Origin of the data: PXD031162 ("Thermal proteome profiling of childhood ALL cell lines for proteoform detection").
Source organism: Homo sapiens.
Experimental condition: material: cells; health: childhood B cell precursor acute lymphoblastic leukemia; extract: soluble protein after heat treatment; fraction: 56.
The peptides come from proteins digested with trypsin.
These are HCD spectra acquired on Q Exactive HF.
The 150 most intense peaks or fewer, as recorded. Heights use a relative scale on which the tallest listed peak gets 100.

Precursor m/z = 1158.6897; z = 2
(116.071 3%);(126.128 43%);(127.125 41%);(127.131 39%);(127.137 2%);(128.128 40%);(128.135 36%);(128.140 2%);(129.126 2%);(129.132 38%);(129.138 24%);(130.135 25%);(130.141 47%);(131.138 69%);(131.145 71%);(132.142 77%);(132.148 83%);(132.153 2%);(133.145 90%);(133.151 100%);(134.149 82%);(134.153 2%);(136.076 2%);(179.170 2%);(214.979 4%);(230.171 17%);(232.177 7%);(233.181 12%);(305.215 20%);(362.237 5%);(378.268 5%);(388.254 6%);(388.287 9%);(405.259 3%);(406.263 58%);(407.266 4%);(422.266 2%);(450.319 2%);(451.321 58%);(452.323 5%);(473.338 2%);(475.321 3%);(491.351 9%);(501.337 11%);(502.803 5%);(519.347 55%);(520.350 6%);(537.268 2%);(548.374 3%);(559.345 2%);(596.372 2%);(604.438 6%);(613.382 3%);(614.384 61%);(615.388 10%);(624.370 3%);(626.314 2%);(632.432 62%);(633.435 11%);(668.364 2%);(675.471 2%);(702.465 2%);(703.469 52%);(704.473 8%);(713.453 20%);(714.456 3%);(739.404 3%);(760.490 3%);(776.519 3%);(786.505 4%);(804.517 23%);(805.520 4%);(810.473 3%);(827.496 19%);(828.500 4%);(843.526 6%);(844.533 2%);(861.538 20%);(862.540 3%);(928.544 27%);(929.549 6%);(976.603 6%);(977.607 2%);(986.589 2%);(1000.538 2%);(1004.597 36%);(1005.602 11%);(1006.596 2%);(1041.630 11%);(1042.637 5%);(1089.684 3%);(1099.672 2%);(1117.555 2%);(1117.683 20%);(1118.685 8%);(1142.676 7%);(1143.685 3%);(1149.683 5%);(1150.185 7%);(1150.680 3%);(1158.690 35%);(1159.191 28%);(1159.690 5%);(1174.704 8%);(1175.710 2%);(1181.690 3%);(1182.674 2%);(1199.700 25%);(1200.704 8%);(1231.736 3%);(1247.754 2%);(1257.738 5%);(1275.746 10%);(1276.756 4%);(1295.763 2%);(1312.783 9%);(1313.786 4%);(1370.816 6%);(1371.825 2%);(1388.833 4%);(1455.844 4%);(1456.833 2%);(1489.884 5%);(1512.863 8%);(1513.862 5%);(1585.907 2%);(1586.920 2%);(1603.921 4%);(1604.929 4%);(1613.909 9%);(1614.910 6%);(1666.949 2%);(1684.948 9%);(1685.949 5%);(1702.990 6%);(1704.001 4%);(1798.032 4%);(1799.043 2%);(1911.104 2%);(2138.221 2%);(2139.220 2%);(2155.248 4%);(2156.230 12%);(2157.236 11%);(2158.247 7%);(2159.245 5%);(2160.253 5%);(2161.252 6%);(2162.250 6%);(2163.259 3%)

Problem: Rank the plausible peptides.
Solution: (tmtpro)-TILATGE(me)LGTLTNVYK(tmtpro) - 0.90

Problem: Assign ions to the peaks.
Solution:
| m/z | ion |
|---|---|
| 451.321 | y1 |
| 614.384 | y2 |
| 713.453 | y3 |
| 827.496 | y4 |
| 928.544 | y5 |
| 1041.630 | y6 |
| 1142.676 | y7 |
| 1199.700 | y8 |
| 1312.783 | y9 |
| 1455.844 | y10 |
| 1512.863 | y11 |
| 1613.909 | y12 |
| 1684.948 | y13 |
| 1798.032 | y14 |
| 1911.104 | y15 |
| 406.263 | b1 |
| 519.347 | b2 |
| 632.432 | b3 |
| 703.469 | b4 |
| 804.517 | b5 |
| 861.538 | b6 |
| 1004.597 | b7 |
| 1117.683 | b8 |
| 1174.704 | b9 |
| 1275.746 | b10 |
| 1388.833 | b11 |
| 1489.884 | b12 |
| 1603.921 | b13 |
| 1702.990 | b14 |
| 596.372 | y2-H2O |
| 810.473 | y4-NH3 |
| 1181.690 | y8-H2O |
| 1182.674 | y8-NH3 |
| 1295.763 | y9-NH3 |
| 1666.949 | y13-H2O |
| 501.337 | b2-H2O |
| 786.505 | b5-H2O |
| 843.526 | b6-H2O |
| 986.589 | b7-H2O |
| 1099.672 | b8-H2O |
| 1257.738 | b10-H2O |
| 1370.816 | b11-H2O |
| 1585.907 | b13-H2O |
| 378.268 | a1 |
| 491.351 | a2 |
| 604.438 | a3 |
| 675.471 | a4 |
| 776.519 | a5 |
| 976.603 | a7 |
| 1089.684 | a8 |
| 1247.754 | a10 |
| 1149.683 | precursor-H2O^2 |
| 1158.690 | precursor^2 |
| 136.076 | Y immonium |
| 305.215 | intact tag |
| 126.128 | reporter ion |
| 127.125 | reporter ion |
| 127.131 | reporter ion |
| 127.137 | reporter ion |
| 128.128 | reporter ion |
| 128.135 | reporter ion |
| 128.140 | reporter ion |
| 129.126 | reporter ion |
| 129.132 | reporter ion |
| 129.138 | reporter ion |
| 130.135 | reporter ion |
| 130.141 | reporter ion |
| 131.138 | reporter ion |
| 131.145 | reporter ion |
| 132.142 | reporter ion |
| 132.148 | reporter ion |
| 132.153 | reporter ion |
| 133.145 | reporter ion |
| 133.151 | reporter ion |
| 134.149 | reporter ion |
| 134.153 | reporter ion |
| 407.266 | b1 M+1 |
| 452.323 | y1 M+1 |
| 520.350 | b2 M+1 |
| 615.388 | y2 M+1 |
| 633.435 | b3 M+1 |
| 704.473 | b4 M+1 |
| 714.456 | y3 M+1 |
| 805.520 | b5 M+1 |
| 828.500 | y4 M+1 |
| 844.533 | b6-H2O M+1 |
| 862.540 | b6 M+1 |
| 929.549 | y5 M+1 |
| 977.607 | a7 M+1 |
| 1005.602 | b7 M+1 |
| 1042.637 | y6 M+1 |
| 1118.685 | b8 M+1 |
| 1143.685 | y7 M+1 |
| 1150.185 | precursor-H2O^2 M+1 |
| 1150.680 | precursor-H2O^2 M+2 |
| 1159.191 | precursor^2 M+1 |
| 1159.690 | precursor^2 M+2 |
| 1175.710 | b9 M+1 |
| 1200.704 | y8 M+1 |
| 1276.756 | b10 M+1 |
| 1313.786 | y9 M+1 |
| 1371.825 | b11-H2O M+1 |
| 1513.862 | y11 M+1 |
| 1586.920 | b13-H2O M+1 |
| 1604.929 | b13 M+1 |
| 1614.910 | y12 M+1 |
| 1685.949 | y13 M+1 |
| 1704.001 | b14 M+1 |
| 1799.043 | y14 M+1 |

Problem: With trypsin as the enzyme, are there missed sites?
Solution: Count: 0.